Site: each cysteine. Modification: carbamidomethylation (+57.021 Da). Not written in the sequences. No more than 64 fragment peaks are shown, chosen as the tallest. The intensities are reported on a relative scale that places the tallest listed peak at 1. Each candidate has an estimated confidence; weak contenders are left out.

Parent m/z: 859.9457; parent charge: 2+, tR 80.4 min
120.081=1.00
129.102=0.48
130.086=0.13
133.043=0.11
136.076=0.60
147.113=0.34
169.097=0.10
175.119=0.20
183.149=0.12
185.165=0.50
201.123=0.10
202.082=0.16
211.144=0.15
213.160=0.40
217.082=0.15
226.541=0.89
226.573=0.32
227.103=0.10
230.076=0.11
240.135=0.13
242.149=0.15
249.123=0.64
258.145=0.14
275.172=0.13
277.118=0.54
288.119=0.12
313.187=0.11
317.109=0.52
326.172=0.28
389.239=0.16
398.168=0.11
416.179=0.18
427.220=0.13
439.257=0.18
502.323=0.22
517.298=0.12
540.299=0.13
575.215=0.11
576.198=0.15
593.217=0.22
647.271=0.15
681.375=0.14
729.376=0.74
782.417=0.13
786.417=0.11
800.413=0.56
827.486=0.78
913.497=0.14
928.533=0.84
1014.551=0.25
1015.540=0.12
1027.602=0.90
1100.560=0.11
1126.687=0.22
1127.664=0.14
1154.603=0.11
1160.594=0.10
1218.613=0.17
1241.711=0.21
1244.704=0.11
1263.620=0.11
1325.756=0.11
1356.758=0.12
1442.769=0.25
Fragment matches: 120.081: imm. F; 129.102: y1-H2O; 130.086: y1-NH3; 147.113: y1; 185.165: internal VL-CO; 201.123: internal VT; 202.082: internal SN; 213.160: internal VL; 217.082: internal ES; 227.103: internal PE; 230.076: internal ND; 249.123: a2; 258.145: y2-H2O; 277.118: b2; 317.109: internal SND; 326.172: internal PEV; 389.239: y3; 416.179: internal SNDV; 427.220: internal VTPE; 439.257: internal PEVL; 502.323: y4; 576.198: b5-NH3; 593.217: b5; 786.417: y14²⁺; 827.486: y7; 928.533: y8; 1027.602: y9; 1442.769: y13
What it could be:
1) FESNDVVTPEVLLEK: 99%
Formula: C77H123N17O27
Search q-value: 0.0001
Protein: Large ribosomal subunit protein uL15 (rplO, H9UD78)
Position in protein: 90-104
Neutral mass: 1717.877 Da
Residues whose order the peaks leave open: S3-D5, P9-V11, L13-E14

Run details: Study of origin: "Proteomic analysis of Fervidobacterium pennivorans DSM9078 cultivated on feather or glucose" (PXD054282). The sample derives from Fervidobacterium pennivorans DSM 9078. Enzymatic digestion was performed using trypsin. Mass spectrometer: Orbitrap Exploris 480.